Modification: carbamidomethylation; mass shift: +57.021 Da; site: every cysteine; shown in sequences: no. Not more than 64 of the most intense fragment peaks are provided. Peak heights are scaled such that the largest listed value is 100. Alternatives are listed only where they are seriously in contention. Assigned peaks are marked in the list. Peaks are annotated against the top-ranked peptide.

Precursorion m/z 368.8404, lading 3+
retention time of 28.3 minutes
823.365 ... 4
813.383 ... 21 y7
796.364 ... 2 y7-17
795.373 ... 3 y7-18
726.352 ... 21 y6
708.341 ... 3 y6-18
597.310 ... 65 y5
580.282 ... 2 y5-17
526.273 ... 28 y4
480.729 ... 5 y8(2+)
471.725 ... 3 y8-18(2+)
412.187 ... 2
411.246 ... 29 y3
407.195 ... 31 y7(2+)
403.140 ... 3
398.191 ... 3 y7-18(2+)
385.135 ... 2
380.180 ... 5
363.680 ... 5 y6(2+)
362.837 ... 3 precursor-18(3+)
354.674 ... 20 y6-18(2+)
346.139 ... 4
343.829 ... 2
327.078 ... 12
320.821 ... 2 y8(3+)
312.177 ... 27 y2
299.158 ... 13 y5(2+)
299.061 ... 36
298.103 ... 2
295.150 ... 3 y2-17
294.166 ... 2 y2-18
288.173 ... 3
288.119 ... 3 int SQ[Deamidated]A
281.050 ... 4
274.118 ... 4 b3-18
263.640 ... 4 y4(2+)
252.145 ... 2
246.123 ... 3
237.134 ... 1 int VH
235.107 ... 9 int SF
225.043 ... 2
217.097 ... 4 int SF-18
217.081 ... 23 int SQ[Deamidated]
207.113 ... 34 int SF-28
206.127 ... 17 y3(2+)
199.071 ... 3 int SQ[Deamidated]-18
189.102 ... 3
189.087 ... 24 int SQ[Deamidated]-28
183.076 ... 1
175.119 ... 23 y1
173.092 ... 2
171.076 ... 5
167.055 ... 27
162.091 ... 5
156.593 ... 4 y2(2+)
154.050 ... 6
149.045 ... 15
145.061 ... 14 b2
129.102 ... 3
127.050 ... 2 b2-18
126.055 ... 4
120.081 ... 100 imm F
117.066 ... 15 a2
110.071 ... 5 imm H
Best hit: GSFSQ[Deamidated]ADVHR
Match probability: 0.99
Modifications: deamidation on Q5; Chemical formula: C46H69N15O17; Precursor error: -0.2 ppm; Backbone bonds with an ion: 8 of 9; Source protein: Transcription factor p65 (RELA, Q04206); Protein positions: 237-246; Protein's organism: Homo sapiens; Measured neutral mass: 1103.499 Da

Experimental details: The origin of the sample is Homo sapiens. Cleaved with trypsin. Fragmentation | HCD.